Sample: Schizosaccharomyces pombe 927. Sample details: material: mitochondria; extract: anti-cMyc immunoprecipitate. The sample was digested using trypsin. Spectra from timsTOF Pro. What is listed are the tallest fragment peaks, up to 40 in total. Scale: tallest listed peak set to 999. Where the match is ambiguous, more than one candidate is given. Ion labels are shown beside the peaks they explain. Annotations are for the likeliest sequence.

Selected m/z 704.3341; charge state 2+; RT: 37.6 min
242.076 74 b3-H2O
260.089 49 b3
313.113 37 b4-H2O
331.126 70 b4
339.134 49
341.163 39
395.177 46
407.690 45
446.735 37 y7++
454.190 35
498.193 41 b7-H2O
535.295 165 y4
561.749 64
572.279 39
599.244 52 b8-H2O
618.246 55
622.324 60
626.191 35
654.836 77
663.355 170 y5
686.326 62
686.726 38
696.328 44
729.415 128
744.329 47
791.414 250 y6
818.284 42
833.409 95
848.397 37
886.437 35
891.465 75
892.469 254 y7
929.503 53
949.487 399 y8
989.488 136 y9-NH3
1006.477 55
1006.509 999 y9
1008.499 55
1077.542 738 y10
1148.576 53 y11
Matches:
#1 GDSAAGGTQQNFVR, 0.99
Chemical formula: C57H90N20O22
Backbone bonds with an ion: 8 of 13
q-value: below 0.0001
Source protein: Vacuolar transporter chaperone complex subunit 4 (vtc4, P78810)
Location: 181-194
Protein's organism: Schizosaccharomyces pombe